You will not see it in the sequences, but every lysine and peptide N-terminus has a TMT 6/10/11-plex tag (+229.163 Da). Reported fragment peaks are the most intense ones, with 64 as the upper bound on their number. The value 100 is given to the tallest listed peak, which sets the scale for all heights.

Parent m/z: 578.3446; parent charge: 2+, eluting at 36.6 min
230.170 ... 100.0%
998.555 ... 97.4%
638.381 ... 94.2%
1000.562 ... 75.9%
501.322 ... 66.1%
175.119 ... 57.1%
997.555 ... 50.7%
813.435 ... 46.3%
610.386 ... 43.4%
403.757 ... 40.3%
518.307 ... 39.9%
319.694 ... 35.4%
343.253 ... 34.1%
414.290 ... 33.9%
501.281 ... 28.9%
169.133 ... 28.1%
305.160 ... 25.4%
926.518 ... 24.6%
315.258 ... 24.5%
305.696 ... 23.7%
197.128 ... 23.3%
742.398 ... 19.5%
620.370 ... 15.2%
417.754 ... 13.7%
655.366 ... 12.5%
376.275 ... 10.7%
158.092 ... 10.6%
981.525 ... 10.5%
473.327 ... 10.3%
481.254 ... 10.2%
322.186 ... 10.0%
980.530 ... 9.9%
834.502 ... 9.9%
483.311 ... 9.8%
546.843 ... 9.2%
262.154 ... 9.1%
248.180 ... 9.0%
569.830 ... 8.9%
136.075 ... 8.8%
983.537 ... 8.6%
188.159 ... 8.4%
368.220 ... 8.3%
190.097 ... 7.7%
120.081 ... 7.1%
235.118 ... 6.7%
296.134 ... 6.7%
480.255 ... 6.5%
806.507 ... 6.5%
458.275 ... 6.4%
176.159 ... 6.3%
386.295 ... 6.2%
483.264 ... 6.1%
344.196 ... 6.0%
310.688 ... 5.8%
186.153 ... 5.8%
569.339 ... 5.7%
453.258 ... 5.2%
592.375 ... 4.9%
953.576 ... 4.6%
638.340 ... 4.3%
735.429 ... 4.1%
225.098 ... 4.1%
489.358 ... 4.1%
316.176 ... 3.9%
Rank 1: LASHPVFR
Match probability: 0.99
Other candidates: n/a
PTMs: only the fixed ones
Calculated mass: 1154.6763 Da
Cleavages seen: 7 of 7
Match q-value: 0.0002
Source protein: Sorting nexin 6, isoform B (Snx6, M9NDI3)
Residues: 193-200
Annotated peaks: y1 (175.119) | y2 (322.186) | y4 (518.307) | y5 (655.366) | y6 (742.398) | y7 (813.435) | b1 (343.253) | b2 (414.290) | b3 (501.322) | b4 (638.381) | b4^2 (319.694) | b5 (735.429) | b5^2 (368.220) | b6 (834.502) | b6^2 (417.754) | y1-17 (158.092) | y2-17 (305.160) | y4-17 (501.281) | y5-17 (638.340) | b3-18 (483.311) | b4-18 (620.370) | b4-18^2 (310.688) | a1 (315.258) | a2 (386.295) | a3 (473.327) | a4 (610.386) | a6 (806.507) | p-18^2 (569.339) | p-17^2 (569.830) | int(PV-28) (169.133) | int(PV) (197.128) | int(SH) (225.098) | int(HP) (235.118) | int(ASH) (296.134) | int(PVF) (344.196) | int(HPVF) (481.254) | immonium F (120.081) | tag ion (230.170)

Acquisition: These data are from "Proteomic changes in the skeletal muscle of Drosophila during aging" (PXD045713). The sample was prepared from Drosophila melanogaster. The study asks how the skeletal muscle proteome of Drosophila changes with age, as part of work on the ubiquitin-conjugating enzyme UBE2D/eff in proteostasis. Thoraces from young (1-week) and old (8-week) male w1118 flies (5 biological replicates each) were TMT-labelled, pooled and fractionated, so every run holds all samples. Sample details: run type: fraction series; strain: w1118; material: thorax (skeletal muscle), male; mixed conditions: age 1 week and 8 weeks; fraction: 5. Digest: trypsin. For these measurements the instrument was Orbitrap Fusion and fragmentation was done by HCD.